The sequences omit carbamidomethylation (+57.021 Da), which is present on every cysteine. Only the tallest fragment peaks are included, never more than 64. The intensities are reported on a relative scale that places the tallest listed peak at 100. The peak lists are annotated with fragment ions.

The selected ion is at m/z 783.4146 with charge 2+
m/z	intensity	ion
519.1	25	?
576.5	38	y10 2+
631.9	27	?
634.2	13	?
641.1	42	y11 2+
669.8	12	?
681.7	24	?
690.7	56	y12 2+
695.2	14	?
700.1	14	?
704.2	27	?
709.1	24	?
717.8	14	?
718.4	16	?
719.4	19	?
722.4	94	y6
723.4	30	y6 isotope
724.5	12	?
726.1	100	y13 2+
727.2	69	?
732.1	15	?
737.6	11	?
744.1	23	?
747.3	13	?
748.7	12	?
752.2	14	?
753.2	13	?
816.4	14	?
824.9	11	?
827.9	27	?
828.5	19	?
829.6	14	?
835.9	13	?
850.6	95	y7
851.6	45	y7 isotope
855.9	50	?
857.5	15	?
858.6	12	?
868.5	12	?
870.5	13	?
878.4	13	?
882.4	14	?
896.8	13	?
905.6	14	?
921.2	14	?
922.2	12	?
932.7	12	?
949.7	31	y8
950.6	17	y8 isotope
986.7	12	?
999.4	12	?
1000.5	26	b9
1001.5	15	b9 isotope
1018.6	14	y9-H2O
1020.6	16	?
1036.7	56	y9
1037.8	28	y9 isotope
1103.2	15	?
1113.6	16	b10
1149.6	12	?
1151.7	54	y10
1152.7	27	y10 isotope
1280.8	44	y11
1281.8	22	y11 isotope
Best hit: DAVEDSVKRLGTYI
Est. probability: 0.99
Other contenders: none
Modified residues: none
Molecular formula: C68H112N18O24
Calculated mass: 1564.8097 Da
Precursor error: +3.2 ppm
Share of listed intensity explained: 52%
Species: Schizosaccharomyces pombe
Precursor neutral mass: 1564.815 Da
Order not fixed by the main ion series: G11-I14

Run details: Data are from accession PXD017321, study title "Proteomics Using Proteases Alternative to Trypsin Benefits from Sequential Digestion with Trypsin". The sample analysed here came from Schizosaccharomyces pombe OY26. Recorded for this sample: strain: oy26; material: whole cell lysate; extract: in-gel digest with AspN. Protease: Asp-N. Precursors were fragmented using CID; instrument: LTQ Orbitrap Elite. Expect fragment mass errors of up to 0.5 m/z.